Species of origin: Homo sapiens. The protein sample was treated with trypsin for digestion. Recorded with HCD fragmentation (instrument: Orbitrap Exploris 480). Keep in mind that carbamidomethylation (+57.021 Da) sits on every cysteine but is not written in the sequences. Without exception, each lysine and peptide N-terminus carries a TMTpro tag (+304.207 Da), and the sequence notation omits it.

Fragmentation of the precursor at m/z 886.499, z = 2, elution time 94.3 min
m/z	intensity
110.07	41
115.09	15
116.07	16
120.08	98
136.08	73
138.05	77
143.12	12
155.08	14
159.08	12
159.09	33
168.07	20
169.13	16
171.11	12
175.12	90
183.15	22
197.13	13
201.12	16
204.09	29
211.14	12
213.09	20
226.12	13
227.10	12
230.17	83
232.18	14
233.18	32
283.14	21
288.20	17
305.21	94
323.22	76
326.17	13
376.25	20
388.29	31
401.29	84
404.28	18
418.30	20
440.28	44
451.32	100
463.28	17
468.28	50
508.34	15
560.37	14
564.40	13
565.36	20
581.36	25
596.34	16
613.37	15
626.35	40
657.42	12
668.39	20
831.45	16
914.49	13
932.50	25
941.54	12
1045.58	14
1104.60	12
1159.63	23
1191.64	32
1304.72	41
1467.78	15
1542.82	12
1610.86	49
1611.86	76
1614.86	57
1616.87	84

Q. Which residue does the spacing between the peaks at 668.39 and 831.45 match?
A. A gap of 163.06 fits tyrosine (Y), residue mass 163.06.

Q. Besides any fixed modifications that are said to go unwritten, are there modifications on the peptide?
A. None.

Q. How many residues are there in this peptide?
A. Its length is 12 residues.

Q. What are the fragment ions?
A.
* 136.08 = imm(Y)
* 175.12 = y1
* 288.20 = y2
* 305.21 = intact tag
* 326.17 = int(PDL)
* 401.29 = y3
* 440.28 = a1
* 468.28 = b1
* 581.36 = b2
* 596.34 = y5-17
* 613.37 = y5
* 668.39 = b3
* 831.45 = b4
* 914.49 = b5-18
* 932.50 = b5
* 941.54 = y8
* 1045.58 = b6
* 1104.60 = y9
* 1159.63 = b7
* 1191.64 = y10
* 1304.72 = y11
* 1467.78 = b10-17

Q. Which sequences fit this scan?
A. YLSYTLNPDLIR 99%

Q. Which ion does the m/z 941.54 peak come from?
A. m/z: 941.54 | Ion: y8 | Description: the last 8 residues (TLNPDLIR), charge 1+